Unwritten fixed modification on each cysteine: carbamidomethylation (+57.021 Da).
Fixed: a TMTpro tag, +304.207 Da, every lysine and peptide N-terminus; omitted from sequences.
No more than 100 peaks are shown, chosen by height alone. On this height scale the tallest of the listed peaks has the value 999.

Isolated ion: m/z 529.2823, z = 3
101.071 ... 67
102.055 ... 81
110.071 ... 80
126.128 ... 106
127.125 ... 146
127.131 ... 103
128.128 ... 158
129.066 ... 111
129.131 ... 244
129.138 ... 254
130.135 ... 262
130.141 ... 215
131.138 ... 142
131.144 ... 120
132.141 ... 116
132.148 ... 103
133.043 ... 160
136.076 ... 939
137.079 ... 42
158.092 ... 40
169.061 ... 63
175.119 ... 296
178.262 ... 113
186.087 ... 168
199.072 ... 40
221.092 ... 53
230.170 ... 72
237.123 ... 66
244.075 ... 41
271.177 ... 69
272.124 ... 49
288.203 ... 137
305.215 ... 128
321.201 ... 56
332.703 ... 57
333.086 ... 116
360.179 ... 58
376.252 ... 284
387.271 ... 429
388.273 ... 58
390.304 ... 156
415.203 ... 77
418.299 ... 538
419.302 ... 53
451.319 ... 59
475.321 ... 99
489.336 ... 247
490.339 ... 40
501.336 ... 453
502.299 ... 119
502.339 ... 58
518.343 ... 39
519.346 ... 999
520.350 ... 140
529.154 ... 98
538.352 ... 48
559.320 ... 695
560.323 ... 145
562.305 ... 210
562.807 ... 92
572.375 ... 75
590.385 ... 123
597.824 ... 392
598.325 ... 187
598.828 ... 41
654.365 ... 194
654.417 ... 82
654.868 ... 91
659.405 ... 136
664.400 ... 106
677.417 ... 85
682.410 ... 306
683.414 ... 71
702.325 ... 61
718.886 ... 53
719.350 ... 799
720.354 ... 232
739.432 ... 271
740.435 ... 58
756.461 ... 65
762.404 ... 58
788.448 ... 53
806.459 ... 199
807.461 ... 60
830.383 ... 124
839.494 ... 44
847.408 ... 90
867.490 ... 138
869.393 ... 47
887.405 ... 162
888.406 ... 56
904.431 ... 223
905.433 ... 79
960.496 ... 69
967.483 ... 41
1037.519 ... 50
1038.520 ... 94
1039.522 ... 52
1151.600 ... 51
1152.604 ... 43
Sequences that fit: {"ITYGQCGDVLR": "99%"}
PTMs: only the fixed ones
Elemental formula: C62[13C]7H113N17[15N]2O21S
Theoretical neutral mass: 1584.8255 Da
Matched intensity: 72%
Measured neutral mass: 1584.825 Da
Residues whose order the peaks leave open: none
Fragment assignments: imm(Q) (101.071), tag reporter (126.128), tag reporter (127.125), tag reporter (127.131), tag reporter (128.128), tag reporter (129.131), tag reporter (129.138), tag reporter (130.135), tag reporter (130.141), tag reporter (131.138), tag reporter (131.144), tag reporter (132.141), tag reporter (132.148), imm(C(cam)) (133.043), imm(Y) (136.076), imm(Y) M+1 (137.079), y1-NH3 (158.092), y1 (175.119), internal GQ (186.087), internal YG (221.092), y2-NH3 (271.177), internal GDV (272.124), y2 (288.203), cleaved tag (305.215), internal CGD (333.086), y6^2 (360.179), y3 (387.271), y3 M+1 (388.273), a1 (390.304), y7-H2O^2 (415.203), b1 (418.299), b1 M+1 (419.302), b2-H2O (501.336), y4 (502.299), b2-H2O M+1 (502.339), b2 (519.346), b2 M+1 (520.350), y5 (559.320), y5 M+1 (560.323), a3 (654.417), b3-H2O (664.400), b3 (682.410), b3 M+1 (683.414), y6-NH3 (702.325), y6 (719.350), y6 M+1 (720.354), b4 (739.432), b4 M+1 (740.435), y7-NH3 (830.383), a5 (839.494), y7 (847.408), b5 (867.490), y8-NH3 (887.405), y8-NH3 M+1 (888.406), y8 (904.431), y8 M+1 (905.433)

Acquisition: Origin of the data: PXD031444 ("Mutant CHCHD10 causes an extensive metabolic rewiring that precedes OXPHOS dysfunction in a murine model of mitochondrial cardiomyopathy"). Sample: Mus musculus. Conditions of this sample: material: heart. enzyme=trypsin. Peptides were fragmented with HCD and the spectra were recorded on Orbitrap Fusion Lumos.